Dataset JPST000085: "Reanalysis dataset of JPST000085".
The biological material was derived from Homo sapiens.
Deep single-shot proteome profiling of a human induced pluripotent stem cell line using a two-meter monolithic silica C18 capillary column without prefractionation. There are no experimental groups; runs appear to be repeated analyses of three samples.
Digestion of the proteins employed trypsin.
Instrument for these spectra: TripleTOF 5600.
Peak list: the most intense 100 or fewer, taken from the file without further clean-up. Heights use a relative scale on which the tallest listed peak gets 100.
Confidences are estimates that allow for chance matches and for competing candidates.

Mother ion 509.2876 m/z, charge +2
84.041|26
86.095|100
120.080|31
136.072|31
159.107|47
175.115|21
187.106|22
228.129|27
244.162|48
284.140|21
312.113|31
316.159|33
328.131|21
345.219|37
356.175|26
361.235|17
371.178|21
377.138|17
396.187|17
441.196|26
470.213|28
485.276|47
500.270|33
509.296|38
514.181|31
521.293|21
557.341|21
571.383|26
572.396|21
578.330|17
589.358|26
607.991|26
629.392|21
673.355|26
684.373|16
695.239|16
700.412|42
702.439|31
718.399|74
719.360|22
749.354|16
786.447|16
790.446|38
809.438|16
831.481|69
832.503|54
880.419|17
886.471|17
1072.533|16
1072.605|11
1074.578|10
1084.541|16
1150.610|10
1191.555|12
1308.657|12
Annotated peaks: 345.22: y3, 571.38: y5, 702.44: y6, 831.48: y7, 187.11: b2, 673.36: b6, 786.45: b7, 86.10: Imm-L/I
Best candidate: SVEMLILGR
Certainty: very high
Lower-ranked matches: none close
Modifications: none | Elemental formula: C44H80N12O13S | Monoisotopic mass: 1016.5689 Da | Error: -8.1 ppm | Cleavages seen: 5 of 8 | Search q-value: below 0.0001 | Residues whose order the peaks leave open: S1-V2, G8-R9